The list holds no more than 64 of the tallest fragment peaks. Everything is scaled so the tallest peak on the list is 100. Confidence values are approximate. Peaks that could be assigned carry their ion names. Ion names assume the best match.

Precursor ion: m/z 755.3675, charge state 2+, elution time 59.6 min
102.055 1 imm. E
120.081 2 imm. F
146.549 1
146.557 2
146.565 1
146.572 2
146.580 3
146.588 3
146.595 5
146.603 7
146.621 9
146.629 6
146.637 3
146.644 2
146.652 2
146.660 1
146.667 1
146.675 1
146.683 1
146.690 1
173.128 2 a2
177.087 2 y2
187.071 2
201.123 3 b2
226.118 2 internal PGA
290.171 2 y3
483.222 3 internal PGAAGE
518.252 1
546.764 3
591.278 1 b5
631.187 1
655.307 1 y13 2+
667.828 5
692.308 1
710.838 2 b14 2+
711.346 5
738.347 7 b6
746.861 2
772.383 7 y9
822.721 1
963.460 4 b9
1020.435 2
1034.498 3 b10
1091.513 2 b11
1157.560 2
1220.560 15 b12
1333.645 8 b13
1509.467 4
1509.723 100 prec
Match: SLM(ox)KDFPGAAGEISA [99%]
Share of listed intensity explained: 67% | Bond coverage: 9 of 14 | From protein: Band 4.1-like protein 2 (EPB41L2, O43491) | Location: 562-576 | Taxon: Homo sapiens | Observed mass: 1508.720 Da | Residues whose order the peaks leave open: S1-L2, M3-D5, P7-A9

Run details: Taxon: Homo sapiens. Sample details: run type: fraction series; strain: SK-N-MC expressing HLA-A*02:01; material: cells; health: Ewing sarcoma; treatment: untreated; extract: HLA class I peptides (bb7.2 immunoprecipitation); fraction: 3. Proteolytic digestion was not part of the sample preparation. Instrument of acquisition: Orbitrap Fusion.